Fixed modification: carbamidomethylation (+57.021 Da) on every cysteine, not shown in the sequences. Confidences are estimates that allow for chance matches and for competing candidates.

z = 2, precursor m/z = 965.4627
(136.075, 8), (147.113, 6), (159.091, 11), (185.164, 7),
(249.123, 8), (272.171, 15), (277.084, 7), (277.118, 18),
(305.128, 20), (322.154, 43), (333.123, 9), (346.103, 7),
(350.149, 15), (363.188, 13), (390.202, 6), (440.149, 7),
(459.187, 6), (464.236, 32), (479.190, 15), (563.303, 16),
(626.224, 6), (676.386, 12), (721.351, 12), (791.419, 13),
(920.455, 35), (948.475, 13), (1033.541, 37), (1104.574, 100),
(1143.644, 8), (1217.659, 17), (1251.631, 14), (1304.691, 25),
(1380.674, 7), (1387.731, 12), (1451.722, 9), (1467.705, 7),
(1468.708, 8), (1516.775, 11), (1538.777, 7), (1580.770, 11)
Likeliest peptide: WYEM(ox)SIAIEDIVTSEK [99%]
Chemical formula: C86H132N18O30S; Error: +1.6 ppm; Intensity explained: 73%; Bond coverage: 13 of 15; Species: Bacillus atrophaeus; Precursor neutral mass: 1928.911 Da; Residues the ladder does not order: W1-Y2, S14-E15
Annotated peaks: 136.075 imm Y | 147.113 y1 | 159.091 imm W | 277.084 int EM(ox) | 322.154 a2 | 350.149 b2 | 363.188 y3 | 440.149 int YEM(ox) | 464.236 y4 | 479.190 b3 | 563.303 y5 | 626.224 b4 | 676.386 y6 | 791.419 y7 | 920.455 y8 | 1033.541 y9 | 1104.574 y10 | 1217.659 y11 | 1304.691 y12 | 1387.731 y13-CH4SO | 1451.722 y13 | 1516.775 y14-CH4SO | 1580.770 y14

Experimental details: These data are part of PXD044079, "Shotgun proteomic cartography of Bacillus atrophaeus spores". Sample from Bacillus atrophaeus ATCC 9372. The sample: strain: ATCC 9372; material: spores; extract: SDS-PAGE single band, trypsin digest. Peptides were generated by digestion with trypsin. Which instrument? Q Exactive HF.